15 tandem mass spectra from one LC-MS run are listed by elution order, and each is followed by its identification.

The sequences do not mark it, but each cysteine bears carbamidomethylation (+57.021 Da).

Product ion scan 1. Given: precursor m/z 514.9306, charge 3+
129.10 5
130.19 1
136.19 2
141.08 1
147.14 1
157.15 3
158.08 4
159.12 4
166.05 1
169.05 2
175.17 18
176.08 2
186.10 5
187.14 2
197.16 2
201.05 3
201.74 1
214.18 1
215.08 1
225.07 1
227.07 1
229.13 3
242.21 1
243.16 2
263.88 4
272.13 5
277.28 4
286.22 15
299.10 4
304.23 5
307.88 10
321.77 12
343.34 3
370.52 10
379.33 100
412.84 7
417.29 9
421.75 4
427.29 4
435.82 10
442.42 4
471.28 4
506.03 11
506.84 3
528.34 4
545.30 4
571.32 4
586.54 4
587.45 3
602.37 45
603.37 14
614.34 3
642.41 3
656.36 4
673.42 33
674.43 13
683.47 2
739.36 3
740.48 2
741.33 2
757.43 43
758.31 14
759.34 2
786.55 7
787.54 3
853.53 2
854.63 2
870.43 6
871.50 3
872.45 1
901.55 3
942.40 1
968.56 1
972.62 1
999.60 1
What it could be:
* HRYNADLAGQIER (0.99)
Modified residues: none
Bond coverage: 10 of 12
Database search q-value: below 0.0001
Neutral mass: 1541.770 Da
Interpreted peaks: y1+ (175.17), y2+ (304.23), y3+ (417.29), y4+ (545.30), y5+ (602.37), y6+ (673.42), y7+ (786.55), y8+ (901.55), b3++ (229.13), b4+ (571.32), b5+ (642.41), b5++ (321.77), b6+ (757.43), b6++ (379.33), b7+ (870.43), b7++ (435.82), b8++ (471.28), y1-H2O+ (157.15), y4-NH3+ (528.34), y6-NH3+ (656.36), b6-H2O+ (739.36), a5+ (614.34), y2-H2O+ or b4++ (286.22), imm Y (136.19), y5+ isotope (603.37), y6+ isotope (674.43), b6+ isotope (758.31), y7+ isotope (787.54), b7+ isotope (871.50)

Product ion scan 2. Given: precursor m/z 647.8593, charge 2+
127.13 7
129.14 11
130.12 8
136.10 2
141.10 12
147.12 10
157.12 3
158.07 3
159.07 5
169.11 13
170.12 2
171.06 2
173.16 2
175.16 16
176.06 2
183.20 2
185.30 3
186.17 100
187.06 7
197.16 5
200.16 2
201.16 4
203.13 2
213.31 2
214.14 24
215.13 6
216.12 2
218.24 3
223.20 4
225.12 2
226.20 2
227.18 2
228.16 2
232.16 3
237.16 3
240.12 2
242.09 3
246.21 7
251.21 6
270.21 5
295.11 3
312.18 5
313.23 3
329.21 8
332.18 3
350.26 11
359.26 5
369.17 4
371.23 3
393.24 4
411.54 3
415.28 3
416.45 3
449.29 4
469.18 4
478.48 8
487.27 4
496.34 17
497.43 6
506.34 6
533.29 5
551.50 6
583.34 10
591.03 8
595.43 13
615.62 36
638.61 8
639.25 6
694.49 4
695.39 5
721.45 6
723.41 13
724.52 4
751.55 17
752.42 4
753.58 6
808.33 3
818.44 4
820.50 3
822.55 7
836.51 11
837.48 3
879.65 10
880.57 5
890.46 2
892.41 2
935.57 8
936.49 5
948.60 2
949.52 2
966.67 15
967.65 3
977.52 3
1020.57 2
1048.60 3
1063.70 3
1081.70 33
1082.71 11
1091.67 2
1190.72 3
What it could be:
* NVDSGAGVVHIVK (0.99)
Modified residues: none
Bond coverage: 11 of 12
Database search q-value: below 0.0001
Neutral mass: 1293.704 Da
Interpreted peaks: y1+ (147.12), y2+ (246.21), y3+ (359.26), y4+ (496.34), y5+ (595.43), y6+ (694.49), y7+ (751.55), y8+ (822.55), y9+ (879.65), y10+ (966.67), y11+ (1081.70), b2+ (214.14), b3+ (329.21), y1-H2O+ (129.14), y2-H2O+ (228.16), y10-H2O+ (948.60), y11-H2O+ (1063.70), b2-NH3+ (197.16), b3-NH3+ (312.18), b7-H2O+ (583.34), a2+ (186.17), y4+ isotope (497.43), y7+ isotope (752.42), y9+ isotope (880.57), y10+ isotope (967.65), y11+ isotope (1082.71)

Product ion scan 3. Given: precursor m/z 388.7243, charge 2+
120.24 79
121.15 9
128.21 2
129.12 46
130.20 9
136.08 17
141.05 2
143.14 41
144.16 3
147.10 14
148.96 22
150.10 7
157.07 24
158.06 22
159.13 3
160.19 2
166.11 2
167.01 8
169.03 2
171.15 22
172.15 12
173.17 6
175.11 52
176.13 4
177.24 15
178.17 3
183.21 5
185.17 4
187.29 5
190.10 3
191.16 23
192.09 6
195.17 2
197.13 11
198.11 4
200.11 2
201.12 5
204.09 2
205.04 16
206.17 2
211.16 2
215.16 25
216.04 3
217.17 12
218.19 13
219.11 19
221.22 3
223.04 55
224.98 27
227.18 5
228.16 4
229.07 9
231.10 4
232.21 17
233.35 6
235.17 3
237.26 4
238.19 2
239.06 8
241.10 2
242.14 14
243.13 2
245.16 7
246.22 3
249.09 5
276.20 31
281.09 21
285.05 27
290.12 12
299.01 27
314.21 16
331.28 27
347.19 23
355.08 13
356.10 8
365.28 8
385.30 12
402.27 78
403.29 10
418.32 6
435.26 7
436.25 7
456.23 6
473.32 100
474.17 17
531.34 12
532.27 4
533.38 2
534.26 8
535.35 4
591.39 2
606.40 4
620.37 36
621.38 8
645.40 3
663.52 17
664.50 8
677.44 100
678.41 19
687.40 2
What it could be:
* VGFAAVGR (0.99)
Modified residues: none
Bond coverage: 7 of 7
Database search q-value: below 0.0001
Neutral mass: 775.434 Da
Interpreted peaks: y1+ (175.11), y2+ (232.21), y3+ (331.28), y4+ (402.27), y5+ (473.32), y6+ (620.37), y7+ (677.44), b2+ (157.07), y2-NH3+ (215.16), y3-NH3+ (314.21), y4-NH3+ (385.30), a2+ (129.12), a3+ (276.20), a5+ (418.32), imm F (120.24), y4+ isotope (403.29), y5+ isotope (474.17), y6+ isotope (621.38), y7+ isotope (678.41)

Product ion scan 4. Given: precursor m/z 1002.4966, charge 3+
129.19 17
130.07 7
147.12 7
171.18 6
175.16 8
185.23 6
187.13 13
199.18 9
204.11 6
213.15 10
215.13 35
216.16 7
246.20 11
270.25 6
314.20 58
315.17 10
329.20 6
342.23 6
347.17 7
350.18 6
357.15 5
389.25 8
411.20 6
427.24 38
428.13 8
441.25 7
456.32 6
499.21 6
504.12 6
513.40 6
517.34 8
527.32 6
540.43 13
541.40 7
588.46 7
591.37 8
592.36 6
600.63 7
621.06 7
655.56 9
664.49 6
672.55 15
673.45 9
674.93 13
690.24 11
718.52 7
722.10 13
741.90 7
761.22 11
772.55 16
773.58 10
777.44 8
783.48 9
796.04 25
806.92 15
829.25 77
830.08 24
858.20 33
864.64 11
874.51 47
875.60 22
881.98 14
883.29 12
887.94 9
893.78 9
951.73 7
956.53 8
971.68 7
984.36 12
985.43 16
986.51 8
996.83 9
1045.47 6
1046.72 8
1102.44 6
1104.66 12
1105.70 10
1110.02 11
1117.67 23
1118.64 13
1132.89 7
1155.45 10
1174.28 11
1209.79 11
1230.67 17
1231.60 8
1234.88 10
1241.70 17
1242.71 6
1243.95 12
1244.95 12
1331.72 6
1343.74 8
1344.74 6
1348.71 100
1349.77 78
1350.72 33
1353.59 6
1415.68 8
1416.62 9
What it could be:
* RPESYGALTEPVDPDHPYGAGHAATAVVK (0.90)
Modified residues: none
Bond coverage: 12 of 28
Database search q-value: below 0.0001
Neutral mass: 3004.468 Da
Interpreted peaks: y1+ (147.12), y2+ (246.20), y5+ (517.34), y6+ (588.46), y9++ (427.24), y13+ (1241.70), y16++ (796.04), y19++ (951.73), b7+ (761.22), b8+ (874.51), b10+ (1104.66), b13+ (1415.68), b16++ (883.29), b22++ (1174.28), b23++ (1209.79), b23+++ (806.92), b24++ (1244.95), b26+++ (887.94), a1+ or y1-H2O+ (129.19), b6+ or y14++ (690.24), prec-H2O+++ (996.83), b8+ isotope (875.60), y13+ isotope (1242.71)

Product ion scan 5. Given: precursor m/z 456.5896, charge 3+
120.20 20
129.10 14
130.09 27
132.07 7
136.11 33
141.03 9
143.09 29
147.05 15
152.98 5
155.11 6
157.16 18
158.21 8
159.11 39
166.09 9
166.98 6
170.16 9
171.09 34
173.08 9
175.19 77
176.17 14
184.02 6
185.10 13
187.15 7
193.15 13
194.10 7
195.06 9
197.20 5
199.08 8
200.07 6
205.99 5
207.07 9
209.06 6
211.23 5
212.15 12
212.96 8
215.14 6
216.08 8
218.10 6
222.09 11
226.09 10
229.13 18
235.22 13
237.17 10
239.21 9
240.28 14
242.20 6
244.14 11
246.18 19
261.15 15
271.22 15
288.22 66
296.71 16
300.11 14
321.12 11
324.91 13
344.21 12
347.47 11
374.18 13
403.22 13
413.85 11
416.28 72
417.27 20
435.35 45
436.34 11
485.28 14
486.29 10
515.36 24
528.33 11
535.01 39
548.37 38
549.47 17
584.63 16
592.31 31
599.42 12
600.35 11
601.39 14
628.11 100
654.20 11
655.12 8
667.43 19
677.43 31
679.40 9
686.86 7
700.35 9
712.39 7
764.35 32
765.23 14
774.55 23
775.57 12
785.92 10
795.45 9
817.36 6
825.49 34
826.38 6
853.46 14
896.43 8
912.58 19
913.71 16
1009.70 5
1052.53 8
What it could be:
* LADRPGGWVGLAR (0.99)
Modified residues: none
Bond coverage: 10 of 12
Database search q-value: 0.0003
Neutral mass: 1366.747 Da
Interpreted peaks: y1+ (175.19), y2+ (246.18), y4+ (416.28), y5+ (515.36), y9+ (912.58), y10++ (535.01), y11++ (592.31), y12++ (628.11), b2+ (185.10), b3+ (300.11), b7+ (667.43), b8+ (853.46), b10+ (1009.70), a2+ or y1-H2O+ (157.16), y2-NH3+ or b4++ (229.13), imm W (159.11), y4+ isotope (417.27)

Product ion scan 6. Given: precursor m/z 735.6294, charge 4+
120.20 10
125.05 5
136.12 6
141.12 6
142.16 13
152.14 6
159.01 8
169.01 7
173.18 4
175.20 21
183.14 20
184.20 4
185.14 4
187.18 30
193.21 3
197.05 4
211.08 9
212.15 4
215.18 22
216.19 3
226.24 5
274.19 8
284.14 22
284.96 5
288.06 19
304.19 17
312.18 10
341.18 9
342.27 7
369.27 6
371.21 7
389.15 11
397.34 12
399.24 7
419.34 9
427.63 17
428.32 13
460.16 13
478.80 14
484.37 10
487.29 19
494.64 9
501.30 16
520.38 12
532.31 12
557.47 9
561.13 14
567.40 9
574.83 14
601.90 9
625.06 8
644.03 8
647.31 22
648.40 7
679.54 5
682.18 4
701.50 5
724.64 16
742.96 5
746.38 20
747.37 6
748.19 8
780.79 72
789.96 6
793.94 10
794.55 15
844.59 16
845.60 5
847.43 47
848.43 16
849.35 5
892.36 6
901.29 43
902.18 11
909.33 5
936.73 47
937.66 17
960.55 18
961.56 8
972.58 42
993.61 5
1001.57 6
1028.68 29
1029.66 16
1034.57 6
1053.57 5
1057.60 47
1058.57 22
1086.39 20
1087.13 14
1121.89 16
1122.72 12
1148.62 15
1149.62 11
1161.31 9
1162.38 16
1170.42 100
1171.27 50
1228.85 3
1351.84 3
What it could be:
* LTGDDVPADLAALTGKDEDRDVEVVAVR (0.99)
Modified residues: none
Bond coverage: 14 of 27
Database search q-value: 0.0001
Neutral mass: 2938.488 Da
Interpreted peaks: y1+ (175.20), y2+ (274.19), y3++ (173.18), y11++ (644.03), y12++ (701.50), y14++ (793.94), y15++ (844.59), y16++ (901.29), y17++ (936.73), y19++ (1028.68), y20++ (1086.39), y20+++ (724.64), y21++ (1121.89), y21+++ (748.19), y22++ (1170.42), y22+++ (780.79), y26+++ (909.33), b2+ (215.18), b2-H2O+ (197.05), b4-H2O+ (369.27), a2+ (187.18)

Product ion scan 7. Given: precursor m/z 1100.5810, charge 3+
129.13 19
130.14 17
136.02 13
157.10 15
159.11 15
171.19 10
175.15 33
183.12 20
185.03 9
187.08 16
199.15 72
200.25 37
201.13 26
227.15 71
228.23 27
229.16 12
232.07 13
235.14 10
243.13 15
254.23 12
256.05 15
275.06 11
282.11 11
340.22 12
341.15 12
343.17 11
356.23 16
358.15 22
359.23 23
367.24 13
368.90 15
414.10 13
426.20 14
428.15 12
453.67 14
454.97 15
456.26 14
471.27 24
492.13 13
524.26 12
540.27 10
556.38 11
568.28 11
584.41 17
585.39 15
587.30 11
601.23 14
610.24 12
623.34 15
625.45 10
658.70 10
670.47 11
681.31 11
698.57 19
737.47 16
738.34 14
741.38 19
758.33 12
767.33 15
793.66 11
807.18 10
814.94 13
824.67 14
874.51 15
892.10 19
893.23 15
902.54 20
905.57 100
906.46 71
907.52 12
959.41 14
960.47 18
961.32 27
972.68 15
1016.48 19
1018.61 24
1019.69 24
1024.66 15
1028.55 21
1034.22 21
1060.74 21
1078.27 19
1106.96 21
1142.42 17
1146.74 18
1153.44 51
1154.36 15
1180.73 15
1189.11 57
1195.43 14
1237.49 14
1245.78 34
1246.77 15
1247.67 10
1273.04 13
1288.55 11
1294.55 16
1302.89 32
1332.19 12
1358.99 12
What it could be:
* ILLEDLNIAWAQHHSGQQVQLPAGGTSFLR (0.99)
Modified residues: none
Bond coverage: 14 of 29
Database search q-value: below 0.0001
Neutral mass: 3298.721 Da
Interpreted peaks: y1+ (175.15), y5+ (623.34), y7+ (737.47), y9+ (905.57), y10+ (1018.61), y11+ (1146.74), y12+ (1245.78), y17++ (892.10), y18++ (960.47), y19++ (1024.66), y21++ (1153.44), y25++ (1358.99), b2+ (227.15), b3+ (340.22), b5+ (584.41), y1-H2O+ (157.10), a2+ (199.15), a5+ (556.38), imm W (159.11), y9+ isotope (906.46)

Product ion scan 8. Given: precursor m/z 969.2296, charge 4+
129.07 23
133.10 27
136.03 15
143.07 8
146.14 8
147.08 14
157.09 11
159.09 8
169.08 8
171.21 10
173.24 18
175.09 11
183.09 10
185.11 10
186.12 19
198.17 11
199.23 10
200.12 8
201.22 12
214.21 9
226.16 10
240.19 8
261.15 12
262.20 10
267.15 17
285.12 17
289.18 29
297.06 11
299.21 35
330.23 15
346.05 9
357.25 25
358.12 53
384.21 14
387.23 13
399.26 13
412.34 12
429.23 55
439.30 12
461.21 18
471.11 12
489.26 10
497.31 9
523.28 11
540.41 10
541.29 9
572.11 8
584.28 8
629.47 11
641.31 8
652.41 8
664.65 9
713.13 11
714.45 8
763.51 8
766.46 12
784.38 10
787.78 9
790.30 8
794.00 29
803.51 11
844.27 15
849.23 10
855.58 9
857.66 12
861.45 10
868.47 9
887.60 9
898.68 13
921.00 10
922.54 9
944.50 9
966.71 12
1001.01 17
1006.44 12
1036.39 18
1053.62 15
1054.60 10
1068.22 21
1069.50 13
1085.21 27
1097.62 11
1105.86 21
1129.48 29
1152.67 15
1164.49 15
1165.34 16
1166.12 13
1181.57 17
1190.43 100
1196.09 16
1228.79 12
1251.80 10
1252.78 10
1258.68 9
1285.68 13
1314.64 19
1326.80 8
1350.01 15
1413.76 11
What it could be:
* AGCSLADSITAEELQAWKDDHPGAVVVSYVNTTAAVK (0.98)
Modified residues: only the fixed ones
Bond coverage: 9 of 36
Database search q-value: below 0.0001
Neutral mass: 3872.889 Da
Interpreted peaks: y1+ (147.08), y8+ (803.51), y10+ (1053.62), y11+ (1152.67), y12+ (1251.80), y23++ (1228.79), y25++ (1350.01), b2+ (129.07), b3+ (289.18), y3-H2O+ (299.21), y6-H2O+ (572.11), b4-H2O+ (358.12), a3+ (261.15), y5+ or b5+ (489.26), b18++ or y9+ (966.71), y20++ or y10-NH3+ (1036.39), imm Y (136.03), imm W (159.09), y10+ isotope (1054.60), y12+ isotope (1252.78)

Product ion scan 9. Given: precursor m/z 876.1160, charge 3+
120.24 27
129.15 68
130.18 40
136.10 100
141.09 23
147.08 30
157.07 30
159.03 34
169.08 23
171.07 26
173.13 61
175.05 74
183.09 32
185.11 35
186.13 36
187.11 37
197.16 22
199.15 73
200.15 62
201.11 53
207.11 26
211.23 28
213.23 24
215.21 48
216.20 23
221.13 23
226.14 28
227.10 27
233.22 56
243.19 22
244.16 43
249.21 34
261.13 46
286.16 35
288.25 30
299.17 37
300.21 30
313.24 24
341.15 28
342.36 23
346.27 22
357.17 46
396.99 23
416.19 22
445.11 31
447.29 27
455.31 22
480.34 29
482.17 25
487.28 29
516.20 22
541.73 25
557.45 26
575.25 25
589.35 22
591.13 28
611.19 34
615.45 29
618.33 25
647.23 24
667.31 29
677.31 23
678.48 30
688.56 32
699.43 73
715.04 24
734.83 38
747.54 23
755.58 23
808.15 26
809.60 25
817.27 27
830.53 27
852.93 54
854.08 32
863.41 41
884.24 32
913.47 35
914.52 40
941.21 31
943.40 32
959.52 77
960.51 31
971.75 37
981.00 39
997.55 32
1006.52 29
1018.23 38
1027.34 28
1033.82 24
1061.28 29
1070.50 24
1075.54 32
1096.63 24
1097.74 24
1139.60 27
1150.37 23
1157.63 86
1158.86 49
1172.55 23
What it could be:
* EAVDAGFGHIVLM(ox)LPTPYPDNVVR (0.99)
Modified residues: oxidation on M13
Bond coverage: 7 of 23
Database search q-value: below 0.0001
Neutral mass: 2625.326 Da
Interpreted peaks: y1+ (175.05), y4+ (487.28), y6+ (699.43), y8+ (959.52), y8++ (480.34), y10+ (1157.63), b10+ (997.55), b11+ (1096.63), b20++ (1070.50), y10-H2O+ (1139.60), b2-H2O+ (183.09), a2+ (173.13), imm F (120.24), imm Y (136.10), y8+ isotope (960.51)

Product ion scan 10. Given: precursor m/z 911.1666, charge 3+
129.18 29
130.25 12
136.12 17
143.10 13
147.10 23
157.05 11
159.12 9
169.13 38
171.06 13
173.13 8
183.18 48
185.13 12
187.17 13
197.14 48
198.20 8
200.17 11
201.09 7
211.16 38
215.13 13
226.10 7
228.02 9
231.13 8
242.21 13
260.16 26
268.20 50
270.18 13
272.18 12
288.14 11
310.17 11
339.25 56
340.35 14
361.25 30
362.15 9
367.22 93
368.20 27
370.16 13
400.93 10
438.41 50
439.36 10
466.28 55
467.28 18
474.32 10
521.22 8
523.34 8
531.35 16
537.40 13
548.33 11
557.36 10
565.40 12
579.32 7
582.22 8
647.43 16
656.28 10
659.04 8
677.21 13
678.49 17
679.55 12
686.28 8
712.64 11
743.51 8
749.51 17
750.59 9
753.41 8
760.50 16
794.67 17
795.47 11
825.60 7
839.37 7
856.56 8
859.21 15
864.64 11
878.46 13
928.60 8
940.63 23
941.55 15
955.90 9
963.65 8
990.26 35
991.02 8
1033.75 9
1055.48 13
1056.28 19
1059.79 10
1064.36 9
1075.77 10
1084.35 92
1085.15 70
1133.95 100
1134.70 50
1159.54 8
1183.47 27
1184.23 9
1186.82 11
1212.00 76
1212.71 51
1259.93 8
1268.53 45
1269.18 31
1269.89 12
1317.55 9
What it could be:
* VPLGVVGMVYEGRPNVTVDAFGLTLK (0.99)
Modified residues: none
Bond coverage: 20 of 25
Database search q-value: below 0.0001
Neutral mass: 2730.478 Da
Interpreted peaks: y1+ (147.10), y2+ (260.16), y3+ (361.25), y4+ (474.32), y5+ (531.35), y6+ (678.49), y7+ (749.51), y9+ (963.65), y11++ (582.22), y15++ (794.67), y16++ (859.21), y17++ (940.63), y18++ (990.26), y19++ (1055.48), y20++ (1084.35), y21++ (1133.95), y23++ (1212.00), y24++ (1268.53), y25+++ (878.46), b2+ (197.14), b3+ (310.17), b4+ (367.22), b5+ (466.28), b6+ (565.40), b8+ (753.41), y2-H2O+ (242.21), b16-H2O++ (825.60), a2+ (169.13), a6+ (537.40), imm Y (136.12), y3+ isotope (362.15), b4+ isotope (368.20), b5+ isotope (467.28), y7+ isotope (750.59)

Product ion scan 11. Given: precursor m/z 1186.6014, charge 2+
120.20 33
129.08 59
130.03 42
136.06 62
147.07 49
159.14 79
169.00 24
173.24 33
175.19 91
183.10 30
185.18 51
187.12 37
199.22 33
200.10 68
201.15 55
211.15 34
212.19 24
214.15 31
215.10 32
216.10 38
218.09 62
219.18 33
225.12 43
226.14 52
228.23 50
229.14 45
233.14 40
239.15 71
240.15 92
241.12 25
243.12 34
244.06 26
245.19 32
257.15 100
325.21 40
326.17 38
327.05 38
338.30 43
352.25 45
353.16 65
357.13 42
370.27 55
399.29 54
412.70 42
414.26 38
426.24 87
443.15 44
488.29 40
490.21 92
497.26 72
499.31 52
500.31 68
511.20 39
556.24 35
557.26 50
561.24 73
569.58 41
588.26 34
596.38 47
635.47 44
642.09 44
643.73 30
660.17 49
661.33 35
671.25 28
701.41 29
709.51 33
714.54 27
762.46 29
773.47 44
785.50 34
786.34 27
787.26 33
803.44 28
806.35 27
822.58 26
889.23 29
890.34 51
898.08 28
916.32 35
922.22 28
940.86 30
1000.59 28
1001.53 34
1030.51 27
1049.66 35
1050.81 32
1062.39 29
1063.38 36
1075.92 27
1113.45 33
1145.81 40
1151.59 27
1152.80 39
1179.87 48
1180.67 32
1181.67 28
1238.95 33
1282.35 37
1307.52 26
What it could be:
* QQIFGYTYEELNLLVAPM(ox)AR (0.99)
Modified residues: oxidation on M18
Bond coverage: 9 of 19
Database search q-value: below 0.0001
Neutral mass: 2371.188 Da
Interpreted peaks: y1+ (175.19), y4+ (490.21), y5+ (561.24), y6+ (660.17), y7+ (773.47), y9+ (1000.59), b2+ (257.15), b3+ (370.27), b8+ (1001.53), b2-H2O+ (239.15), b4-H2O+ (499.31), b5-H2O+ (556.24), b5-NH3+ or y10++ (557.26), y10+ or b9-NH3+ (1113.45), imm F (120.20), imm Y (136.06)

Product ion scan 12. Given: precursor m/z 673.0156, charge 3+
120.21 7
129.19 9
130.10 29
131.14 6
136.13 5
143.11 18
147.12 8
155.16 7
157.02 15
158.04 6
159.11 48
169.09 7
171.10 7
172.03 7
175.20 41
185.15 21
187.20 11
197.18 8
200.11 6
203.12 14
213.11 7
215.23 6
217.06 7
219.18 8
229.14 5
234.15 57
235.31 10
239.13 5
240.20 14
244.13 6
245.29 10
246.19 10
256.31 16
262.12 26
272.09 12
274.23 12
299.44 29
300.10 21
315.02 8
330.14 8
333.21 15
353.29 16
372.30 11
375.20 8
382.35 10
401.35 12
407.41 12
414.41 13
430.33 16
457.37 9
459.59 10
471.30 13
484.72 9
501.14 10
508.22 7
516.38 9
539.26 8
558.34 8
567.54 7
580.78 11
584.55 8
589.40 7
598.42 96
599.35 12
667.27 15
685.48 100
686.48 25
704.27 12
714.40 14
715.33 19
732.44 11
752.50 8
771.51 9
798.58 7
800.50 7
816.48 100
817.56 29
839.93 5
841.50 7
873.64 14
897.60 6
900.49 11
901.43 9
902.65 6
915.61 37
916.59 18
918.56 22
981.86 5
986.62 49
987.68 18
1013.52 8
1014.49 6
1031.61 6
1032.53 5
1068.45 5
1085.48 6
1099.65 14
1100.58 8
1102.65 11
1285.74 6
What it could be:
* NFAGDGGLWLAVMSPAALAR (0.99)
Modified residues: none
Bond coverage: 12 of 19
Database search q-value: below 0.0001
Neutral mass: 2016.025 Da
Interpreted peaks: y1+ (175.20), y2+ (246.19), y4+ (430.33), y6+ (598.42), y7+ (685.48), y8+ (816.48), y9+ (915.61), y10+ (986.62), y11+ (1099.65), y12+ (1285.74), b2+ (262.12), b3+ (333.21), b8+ (732.44), b9+ (918.56), b10+ (1031.61), b10++ (516.38), b11+ (1102.65), y2-NH3+ (229.14), y8-H2O+ (798.58), y9-H2O+ (897.60), b2-H2O+ (244.13), b4-H2O+ (372.30), b8-H2O+ (714.40), b8-NH3+ (715.33), b9-H2O+ (900.49), b10-H2O+ (1013.52), a2+ (234.15), imm F (120.21), imm W (159.11), y6+ isotope (599.35), y7+ isotope (686.48), y8+ isotope (817.56), y9+ isotope (916.59), y10+ isotope (987.68), y11+ isotope (1100.58)

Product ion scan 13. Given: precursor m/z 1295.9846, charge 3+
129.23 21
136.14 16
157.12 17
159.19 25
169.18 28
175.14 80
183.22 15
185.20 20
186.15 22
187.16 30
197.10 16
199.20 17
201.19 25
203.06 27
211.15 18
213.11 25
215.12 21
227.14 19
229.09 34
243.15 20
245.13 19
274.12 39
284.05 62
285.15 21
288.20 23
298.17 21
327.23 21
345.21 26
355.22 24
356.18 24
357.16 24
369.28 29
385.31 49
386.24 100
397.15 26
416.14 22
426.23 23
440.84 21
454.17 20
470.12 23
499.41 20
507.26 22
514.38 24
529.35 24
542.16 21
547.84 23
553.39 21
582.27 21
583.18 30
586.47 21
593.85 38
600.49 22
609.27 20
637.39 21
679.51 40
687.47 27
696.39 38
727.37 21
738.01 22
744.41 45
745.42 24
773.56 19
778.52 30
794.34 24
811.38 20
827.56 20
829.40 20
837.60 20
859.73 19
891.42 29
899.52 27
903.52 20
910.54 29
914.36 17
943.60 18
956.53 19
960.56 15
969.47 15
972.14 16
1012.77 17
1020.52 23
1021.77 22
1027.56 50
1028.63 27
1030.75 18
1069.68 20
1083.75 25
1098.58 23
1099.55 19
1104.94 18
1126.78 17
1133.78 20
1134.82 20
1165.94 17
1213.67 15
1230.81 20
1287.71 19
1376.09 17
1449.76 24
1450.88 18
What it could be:
* LPEELYSAPADSTVATPVFDGAQEGELAGLLGSTLPNR (0.90)
Modified residues: none
Bond coverage: 11 of 37
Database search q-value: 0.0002
Neutral mass: 3884.932 Da
Interpreted peaks: y1+ (175.14), y3+ (386.24), y4+ (499.41), y5+ (600.49), y6+ (687.47), y7+ (744.41), y10+ (1027.56), y10++ (514.38), y11+ (1098.58), b2+ (211.15), b8+ (903.52), b11++ (593.85), y1-H2O+ (157.12), a2+ (183.22), b5+ or y5-H2O+ (582.27), b6-H2O+ or y7-NH3+ (727.37), imm Y (136.14), y10+ isotope (1028.63), y11+ isotope (1099.55)

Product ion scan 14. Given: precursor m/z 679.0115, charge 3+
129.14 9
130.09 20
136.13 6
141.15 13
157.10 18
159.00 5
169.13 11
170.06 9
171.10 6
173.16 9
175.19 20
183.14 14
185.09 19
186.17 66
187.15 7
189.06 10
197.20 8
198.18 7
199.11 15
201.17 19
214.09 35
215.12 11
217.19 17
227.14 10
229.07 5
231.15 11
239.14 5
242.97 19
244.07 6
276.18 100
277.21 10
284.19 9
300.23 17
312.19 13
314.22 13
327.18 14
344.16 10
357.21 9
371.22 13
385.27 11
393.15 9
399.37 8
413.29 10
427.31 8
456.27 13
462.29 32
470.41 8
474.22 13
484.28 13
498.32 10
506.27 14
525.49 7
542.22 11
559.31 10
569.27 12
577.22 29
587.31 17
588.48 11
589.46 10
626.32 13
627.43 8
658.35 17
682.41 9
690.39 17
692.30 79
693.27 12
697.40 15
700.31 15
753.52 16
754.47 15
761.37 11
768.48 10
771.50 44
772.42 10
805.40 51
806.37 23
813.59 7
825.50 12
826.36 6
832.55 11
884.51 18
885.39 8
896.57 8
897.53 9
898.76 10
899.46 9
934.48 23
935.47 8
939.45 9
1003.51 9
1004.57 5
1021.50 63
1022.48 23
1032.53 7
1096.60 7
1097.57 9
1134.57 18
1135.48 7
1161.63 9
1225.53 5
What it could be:
* NVLADLAIEAEAATM(ox)LAM(ox)R (0.90)
Modified residues: oxidation on M15 and oxidation on M18
Bond coverage: 12 of 18
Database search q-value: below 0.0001
Neutral mass: 2034.013 Da
Interpreted peaks: y1+ (175.19), y3+ (393.15), y4+ (506.27), y7+ (825.50), y8+ (896.57), y10+ (1096.60), y11+ (1225.53), b2+ (214.09), b3+ (327.18), b6+ (626.32), b7+ (697.40), b9+ (939.45), b9++ (470.41), b14++ (692.30), y1-H2O+ (157.10), a2+ (186.17), y7+ isotope (826.36)

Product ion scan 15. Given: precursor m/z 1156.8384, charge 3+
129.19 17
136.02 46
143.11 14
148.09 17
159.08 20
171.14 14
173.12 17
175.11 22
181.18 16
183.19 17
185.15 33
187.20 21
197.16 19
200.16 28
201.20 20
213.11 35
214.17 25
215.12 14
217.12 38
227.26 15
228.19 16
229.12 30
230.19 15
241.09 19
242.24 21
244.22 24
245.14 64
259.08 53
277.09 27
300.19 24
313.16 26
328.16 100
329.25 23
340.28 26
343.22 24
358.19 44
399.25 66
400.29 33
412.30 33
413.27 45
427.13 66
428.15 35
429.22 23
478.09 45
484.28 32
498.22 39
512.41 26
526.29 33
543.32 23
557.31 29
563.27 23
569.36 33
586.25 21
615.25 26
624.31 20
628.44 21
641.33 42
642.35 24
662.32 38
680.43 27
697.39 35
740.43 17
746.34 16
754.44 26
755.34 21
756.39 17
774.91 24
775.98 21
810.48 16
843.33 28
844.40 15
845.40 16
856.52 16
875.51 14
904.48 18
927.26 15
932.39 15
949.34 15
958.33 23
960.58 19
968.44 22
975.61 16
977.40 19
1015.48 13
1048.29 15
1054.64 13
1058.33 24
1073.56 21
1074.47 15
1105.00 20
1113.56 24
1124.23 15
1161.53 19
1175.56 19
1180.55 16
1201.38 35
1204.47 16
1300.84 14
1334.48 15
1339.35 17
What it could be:
* LVDALEDSDDVQDVYTNM(ox)DIPDDVAAQLDEE (0.90)
Modified residues: oxidation on M18
Bond coverage: 11 of 30
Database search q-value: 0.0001
Neutral mass: 3467.493 Da
Interpreted peaks: y1+ (148.09), y2+ (277.09), y11+ (1201.38), b2+ (213.11), b3+ (328.16), b4+ (399.25), b5+ (512.41), b6+ (641.33), b8+ (843.33), b9+ (958.33), b10+ (1073.56), y2-H2O+ (259.08), y5-H2O+ (615.25), a2+ (185.15), a3+ (300.19), imm Y (136.02), b8+ isotope (844.40), b10+ isotope (1074.47)

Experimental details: The sample is from Mycolicibacterium smegmatis. Protein cleavage by trypsin. What were the spectra measured on? Orbitrap Fusion. Fragment m/z values are accurate only to about 0.5.